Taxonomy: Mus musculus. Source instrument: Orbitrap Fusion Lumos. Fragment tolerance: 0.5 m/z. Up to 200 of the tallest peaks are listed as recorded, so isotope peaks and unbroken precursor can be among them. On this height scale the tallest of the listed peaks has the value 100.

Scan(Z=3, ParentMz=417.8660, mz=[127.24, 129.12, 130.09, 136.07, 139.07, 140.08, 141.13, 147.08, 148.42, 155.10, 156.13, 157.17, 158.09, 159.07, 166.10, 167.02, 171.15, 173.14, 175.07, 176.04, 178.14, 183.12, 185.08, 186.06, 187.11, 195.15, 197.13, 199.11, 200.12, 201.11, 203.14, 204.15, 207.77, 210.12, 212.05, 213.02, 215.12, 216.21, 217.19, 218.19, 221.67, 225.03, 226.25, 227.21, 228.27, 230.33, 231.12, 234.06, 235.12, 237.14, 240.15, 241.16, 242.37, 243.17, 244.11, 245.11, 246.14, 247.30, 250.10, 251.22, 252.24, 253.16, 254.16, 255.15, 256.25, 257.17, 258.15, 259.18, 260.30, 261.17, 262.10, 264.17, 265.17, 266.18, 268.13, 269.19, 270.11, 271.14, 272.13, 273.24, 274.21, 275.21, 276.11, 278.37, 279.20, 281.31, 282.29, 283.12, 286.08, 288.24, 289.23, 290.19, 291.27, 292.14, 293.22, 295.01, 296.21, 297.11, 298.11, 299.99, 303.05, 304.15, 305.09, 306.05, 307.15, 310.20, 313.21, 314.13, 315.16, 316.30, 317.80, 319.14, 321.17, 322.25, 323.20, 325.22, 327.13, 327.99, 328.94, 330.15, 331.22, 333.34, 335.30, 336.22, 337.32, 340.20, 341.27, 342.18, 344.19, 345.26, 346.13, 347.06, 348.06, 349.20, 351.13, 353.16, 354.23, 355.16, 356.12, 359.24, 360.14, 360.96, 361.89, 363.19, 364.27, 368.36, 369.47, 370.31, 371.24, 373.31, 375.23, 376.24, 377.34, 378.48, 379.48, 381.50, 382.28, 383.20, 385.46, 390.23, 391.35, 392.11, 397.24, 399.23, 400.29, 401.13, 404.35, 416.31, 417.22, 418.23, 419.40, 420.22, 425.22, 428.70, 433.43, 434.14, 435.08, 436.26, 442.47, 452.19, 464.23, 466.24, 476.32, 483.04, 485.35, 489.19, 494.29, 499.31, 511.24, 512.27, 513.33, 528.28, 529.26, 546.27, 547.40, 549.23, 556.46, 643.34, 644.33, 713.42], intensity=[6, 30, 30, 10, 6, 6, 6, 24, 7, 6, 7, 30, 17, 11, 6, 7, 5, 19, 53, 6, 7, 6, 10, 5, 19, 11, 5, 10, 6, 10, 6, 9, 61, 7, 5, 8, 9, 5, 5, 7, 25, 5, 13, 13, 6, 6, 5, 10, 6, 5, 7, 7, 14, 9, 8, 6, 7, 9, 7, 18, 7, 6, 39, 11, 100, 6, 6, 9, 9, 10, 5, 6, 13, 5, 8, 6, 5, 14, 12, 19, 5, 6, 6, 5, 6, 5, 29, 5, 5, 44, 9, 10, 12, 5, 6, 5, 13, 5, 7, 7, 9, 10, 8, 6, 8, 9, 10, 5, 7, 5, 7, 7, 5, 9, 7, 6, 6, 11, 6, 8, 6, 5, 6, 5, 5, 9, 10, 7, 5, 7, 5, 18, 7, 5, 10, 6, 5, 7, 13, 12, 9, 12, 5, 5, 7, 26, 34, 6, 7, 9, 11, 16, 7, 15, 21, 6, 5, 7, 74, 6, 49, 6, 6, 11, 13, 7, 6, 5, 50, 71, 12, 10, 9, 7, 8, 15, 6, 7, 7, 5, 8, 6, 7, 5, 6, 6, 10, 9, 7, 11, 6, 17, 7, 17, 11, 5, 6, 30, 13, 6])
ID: RRES[Phospho]PEELR - high, 99%
Modifications: phosphorylation on S4
Formula: C47H83N18O20P
Precursor error: -0.6 ppm
Bond coverage: 5 of 8
Protein: Formin-1 (Fmn1, Q05860)
Location: 165-173
Organism: Mus musculus
Neutral mass: 1250.576 Da
Residues whose order the peaks leave open: E3-S4
Explained peaks: 129.12 = a_1 | 175.07 = y_1 | 256.25 = b_4-H3PO4^2 | 271.14 = y_2-NH3 | 288.24 = y_2 | 296.21 = b_2-NH3 or b_4-H2O^2 | 313.21 = b_2 | 322.25 = y_5^2 or b_7^3 | 369.47 = b_6-H3PO4^2 | 385.46 = p-H3PO4^3 | 399.23 = y_3-H2O | 425.22 = b_3-NH3 | 546.27 = y_4 | 643.34 = y_5 | 644.33 = y_5 iso1